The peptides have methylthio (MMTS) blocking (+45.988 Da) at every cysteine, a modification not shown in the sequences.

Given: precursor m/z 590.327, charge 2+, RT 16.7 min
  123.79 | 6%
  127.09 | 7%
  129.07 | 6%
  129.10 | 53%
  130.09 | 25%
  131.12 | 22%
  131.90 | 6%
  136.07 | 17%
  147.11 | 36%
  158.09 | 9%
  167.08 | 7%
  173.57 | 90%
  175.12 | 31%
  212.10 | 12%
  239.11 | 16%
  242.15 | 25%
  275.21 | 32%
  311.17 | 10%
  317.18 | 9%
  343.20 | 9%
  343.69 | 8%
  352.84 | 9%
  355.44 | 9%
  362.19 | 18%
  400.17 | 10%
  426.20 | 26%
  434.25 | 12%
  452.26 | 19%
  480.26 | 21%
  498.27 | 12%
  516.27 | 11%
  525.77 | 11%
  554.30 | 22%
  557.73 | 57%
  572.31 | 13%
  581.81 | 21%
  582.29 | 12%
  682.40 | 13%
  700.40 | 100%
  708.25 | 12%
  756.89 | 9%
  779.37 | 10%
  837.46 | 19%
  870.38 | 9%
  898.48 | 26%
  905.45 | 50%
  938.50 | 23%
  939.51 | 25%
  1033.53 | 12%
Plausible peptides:
1) LQTHPNVDKK (confidence 99%)
PTMs: none; Chemical formula: C51H86N16O16; Monoisotopic mass: 1178.6408 Da; Intensity explained: 51%; Protein match: Coatomer subunit delta (Arcn1, Q5XJY5); Residues: 327-336; Taxon: Mus musculus; Specificity: one end was not made by the enzyme
Matched peaks:
  123.79 | 6% ?
  127.09 | 7% ?
  129.07 | 6% ?
  129.10 | 53% y1-H2O
  130.09 | 25% y1-NH3
  131.12 | 22% ?
  131.90 | 6% ?
  136.07 | 17% ?
  147.11 | 36% y1
  158.09 | 9% ?
  167.08 | 7% ?
  173.57 | 90% ?
  175.12 | 31% ?
  212.10 | 12% ?
  239.11 | 16% ?
  242.15 | 25% b2
  275.21 | 32% y2
  311.17 | 10% internal-PNV
  317.18 | 9% ?
  343.20 | 9% b3
  343.69 | 8% ?
  352.84 | 9% ?
  355.44 | 9% ?
  362.19 | 18% ?
  400.17 | 10% ?
  426.20 | 26% internal-PNVD
  434.25 | 12% ?
  452.26 | 19% a4
  480.26 | 21% b4
  498.27 | 12% ?
  516.27 | 11% ?
  525.77 | 11% ?
  554.30 | 22% internal-PNVDK
  557.73 | 57% ?
  572.31 | 13% ?
  581.81 | 21% prec-NH3²⁺
  582.29 | 12% ?
  682.40 | 13% ?
  700.40 | 100% y6
  708.25 | 12% ?
  756.89 | 9% ?
  779.37 | 10% ?
  837.46 | 19% y7
  870.38 | 9% ?
  898.48 | 26% ?
  905.45 | 50% b8
  938.50 | 23% y8
  939.51 | 25% y8 isotope
  1033.53 | 12% b9

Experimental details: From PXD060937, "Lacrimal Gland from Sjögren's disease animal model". Derived from Mus musculus. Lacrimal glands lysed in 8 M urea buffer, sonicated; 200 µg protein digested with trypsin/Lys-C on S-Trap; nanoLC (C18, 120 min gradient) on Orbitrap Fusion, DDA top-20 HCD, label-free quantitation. The sample: material: lacrimal gland; strain: BALB/c; health: healthy control; time: 38 weeks of age; extract: urea lysate, S-Trap tryptic digest. For digestion, trypsin was used. Fragment spectra were generated by HCD and measured on Orbitrap Fusion ETD.